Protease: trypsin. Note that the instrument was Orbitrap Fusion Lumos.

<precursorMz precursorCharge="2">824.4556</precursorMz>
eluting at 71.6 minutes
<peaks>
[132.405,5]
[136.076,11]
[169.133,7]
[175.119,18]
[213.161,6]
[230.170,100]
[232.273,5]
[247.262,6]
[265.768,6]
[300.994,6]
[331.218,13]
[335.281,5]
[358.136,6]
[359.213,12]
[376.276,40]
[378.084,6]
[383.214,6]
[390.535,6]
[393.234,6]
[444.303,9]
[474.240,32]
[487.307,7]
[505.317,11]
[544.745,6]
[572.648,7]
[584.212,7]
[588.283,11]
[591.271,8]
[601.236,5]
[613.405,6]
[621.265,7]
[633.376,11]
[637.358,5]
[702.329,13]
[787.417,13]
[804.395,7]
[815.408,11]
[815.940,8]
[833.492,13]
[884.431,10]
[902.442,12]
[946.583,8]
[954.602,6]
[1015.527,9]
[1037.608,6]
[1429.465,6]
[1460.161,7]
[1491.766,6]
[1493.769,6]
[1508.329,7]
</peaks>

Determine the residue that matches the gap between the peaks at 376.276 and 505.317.
For a gap of 129.041, the match is glutamate (E), with residue mass 129.043.

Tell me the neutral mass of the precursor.
The calculation (m/z − 1.00728) × 2 returns 1646.897 Da.

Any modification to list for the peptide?
Yes, as follows: a TMT 6/10/11-plex tag on the N-terminus and a TMT 6/10/11-plex tag on K10.

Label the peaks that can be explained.
376.276 -> y1+; 505.317 -> y2+; 633.376 -> y3+; 833.492 -> y5+; 946.583 -> y6+; 359.213 -> b1+; 474.240 -> b2+; 588.283 -> b3+; 702.329 -> b4+; 815.408 -> b5+; 902.442 -> b6+; 1015.527 -> b7+; 487.307 -> y2-H2O+; 884.431 -> b6-H2O+; 331.218 -> a1+; 787.417 -> a5+; 815.940 -> p-NH3++; 230.170 -> intact tag

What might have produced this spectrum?
(tmt)-EDNNLSLQEK(tmt) [99%]

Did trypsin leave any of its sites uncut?
Missed cleavages: none.

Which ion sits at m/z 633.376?
m/z 633.376 is y3+: the last 3 residues (QEK), charge 1+.

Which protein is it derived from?
Ras GTPase-activating-like protein IQGAP1 (Iqgap1, Q9JKF1), residues 1446 to 1455.